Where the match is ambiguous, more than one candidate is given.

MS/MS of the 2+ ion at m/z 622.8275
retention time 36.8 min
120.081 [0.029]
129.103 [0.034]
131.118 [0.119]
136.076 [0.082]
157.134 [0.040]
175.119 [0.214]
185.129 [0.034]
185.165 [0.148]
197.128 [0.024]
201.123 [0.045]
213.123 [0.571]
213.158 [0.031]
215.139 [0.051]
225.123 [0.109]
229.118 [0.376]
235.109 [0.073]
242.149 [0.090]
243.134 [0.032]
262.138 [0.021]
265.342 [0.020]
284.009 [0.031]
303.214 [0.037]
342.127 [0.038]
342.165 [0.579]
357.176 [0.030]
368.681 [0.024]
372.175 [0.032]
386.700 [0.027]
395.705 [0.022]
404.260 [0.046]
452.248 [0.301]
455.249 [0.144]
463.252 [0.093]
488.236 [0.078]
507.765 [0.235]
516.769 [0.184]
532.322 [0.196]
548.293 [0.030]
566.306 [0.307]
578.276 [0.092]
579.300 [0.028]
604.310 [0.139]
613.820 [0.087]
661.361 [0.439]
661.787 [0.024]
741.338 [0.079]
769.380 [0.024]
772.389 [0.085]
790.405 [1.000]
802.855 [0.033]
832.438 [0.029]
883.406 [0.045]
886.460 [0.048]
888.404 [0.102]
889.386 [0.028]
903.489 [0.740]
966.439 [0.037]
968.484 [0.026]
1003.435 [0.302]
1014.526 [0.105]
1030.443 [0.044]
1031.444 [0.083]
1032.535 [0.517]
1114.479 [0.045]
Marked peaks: 175.119 y1 +R; 303.214 y2 +K; 404.260 y3 +T; 532.322 y4 +Q; 661.361 y5 +E; 790.405 y6 +E; 395.705 y6++; 903.489 y7 +I; 452.248 y7++; 1032.535 y8 +E; 516.769 y8++; 566.306 y9++ +V; 213.123 b2 +[Acetyl]-AV; 342.165 b3 +E; 455.249 b4 +I; 772.389 y6-H2O; 386.700 y6-H2O++; 886.460 y7-NH3; 1014.526 y8-H2O; 507.765 y8-H2O++; 185.129 a2; 613.820 precursor-H2O++; 201.123 int VE-CO; 215.139 int EI-CO; 225.123 int EI-H2O; 229.118 int VE; 243.134 int EI; 372.175 int EIE
Sequences that fit:
- [Acetyl]-AVEIEEQTKR (0.99)
Elemental formula: C52H89N15O20 | Share of listed intensity explained: 75% | From protein: Prolactin (PRL, P01236) | Residues: 144-153 | Taxon: Homo sapiens | Observed mass: 1243.640 Da | Residues the ladder does not order: none

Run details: Sample origin: Homo sapiens. The digestion used trypsin. The data were collected using HCD fragmentation.